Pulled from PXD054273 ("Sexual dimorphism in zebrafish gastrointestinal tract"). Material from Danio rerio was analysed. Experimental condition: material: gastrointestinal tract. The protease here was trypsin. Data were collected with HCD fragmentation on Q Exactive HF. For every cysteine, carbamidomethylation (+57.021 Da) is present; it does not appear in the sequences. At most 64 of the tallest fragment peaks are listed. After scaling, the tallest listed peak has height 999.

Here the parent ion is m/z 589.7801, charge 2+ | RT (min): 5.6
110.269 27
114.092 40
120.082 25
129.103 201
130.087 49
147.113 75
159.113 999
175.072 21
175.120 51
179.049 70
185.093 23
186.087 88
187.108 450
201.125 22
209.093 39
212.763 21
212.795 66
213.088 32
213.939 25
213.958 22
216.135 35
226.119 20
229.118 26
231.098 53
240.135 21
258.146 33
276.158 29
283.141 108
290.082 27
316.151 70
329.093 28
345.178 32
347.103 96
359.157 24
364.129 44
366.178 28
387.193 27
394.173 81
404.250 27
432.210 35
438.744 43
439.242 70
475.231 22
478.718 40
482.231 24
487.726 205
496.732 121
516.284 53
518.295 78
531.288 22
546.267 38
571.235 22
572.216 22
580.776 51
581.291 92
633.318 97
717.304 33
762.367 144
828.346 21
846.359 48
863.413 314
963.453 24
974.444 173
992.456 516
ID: SVETEDNKEK (99%)
Chemical formula: C47H79N13O22
Matched intensity: 70%
Precursor neutral mass: 1177.546 Da
Residues whose order the peaks leave open: none
Labelled peaks:
| m/z | ion |
|---|---|
| 129.10 | y1-H2O+ |
| 130.09 | y1-NH3+ |
| 147.11 | y1+ |
| 159.11 | a2+ |
| 187.11 | b2+ |
| 201.13 | int(VE-CO) |
| 213.09 | int(ET-H2O) |
| 229.12 | int(VE) |
| 231.10 | int(ET) |
| 258.15 | y2-H2O+ |
| 276.16 | y2+ |
| 316.15 | b3+ |
| 404.25 | y3+ |
| 432.21 | y7++ |
| 487.73 | y8-H2O++ |
| 496.73 | y8++ |
| 518.30 | y4+ |
| 546.27 | y9++ |
| 580.78 | precursor-H2O++ |
| 633.32 | y5+ |
| 762.37 | y6+ |
| 863.41 | y7+ |
| 974.44 | y8-H2O+ |
| 992.46 | y8+ |